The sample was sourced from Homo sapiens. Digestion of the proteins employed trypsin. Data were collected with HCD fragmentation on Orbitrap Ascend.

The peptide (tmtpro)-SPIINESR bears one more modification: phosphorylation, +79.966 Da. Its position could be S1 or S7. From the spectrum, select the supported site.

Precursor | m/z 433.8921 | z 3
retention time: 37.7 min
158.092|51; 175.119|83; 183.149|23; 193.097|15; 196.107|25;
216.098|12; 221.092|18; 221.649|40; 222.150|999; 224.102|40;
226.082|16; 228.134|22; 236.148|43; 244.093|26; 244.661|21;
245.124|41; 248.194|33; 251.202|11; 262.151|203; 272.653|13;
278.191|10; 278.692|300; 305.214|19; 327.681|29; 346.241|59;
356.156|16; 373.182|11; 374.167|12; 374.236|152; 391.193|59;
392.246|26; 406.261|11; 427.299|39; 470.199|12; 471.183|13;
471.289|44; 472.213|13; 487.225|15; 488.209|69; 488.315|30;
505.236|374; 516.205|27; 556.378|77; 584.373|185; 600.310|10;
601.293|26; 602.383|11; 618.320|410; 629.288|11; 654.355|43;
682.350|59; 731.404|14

Localized to S1: (tmtpro)-S(ph)PIINESR. Compatible with y2 at 262.151, y4 at 505.236 and y5 at 618.320: S1. Not compatible: S7.

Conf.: 0.99
Peaks accounted for:
ion	m/z
y1	175.119
y2	262.151
y3	391.193
y4	505.236
y5	618.320
y6	731.404
b1	472.213
b3	682.350
y1-NH3	158.092
y2-NH3	245.124
y3-H2O	373.182
y3-NH3	374.167
y4-H2O	487.225
y4-NH3	488.209
y5-H2O	600.310
y5-NH3	601.293
b2-H3PO4	471.289
b3-H3PO4	584.373
a3	654.355
int(NE-CO)	216.098
int(NE-H2O)	226.082
int(IN)	228.134
int(NE)	244.093
whole tag	305.214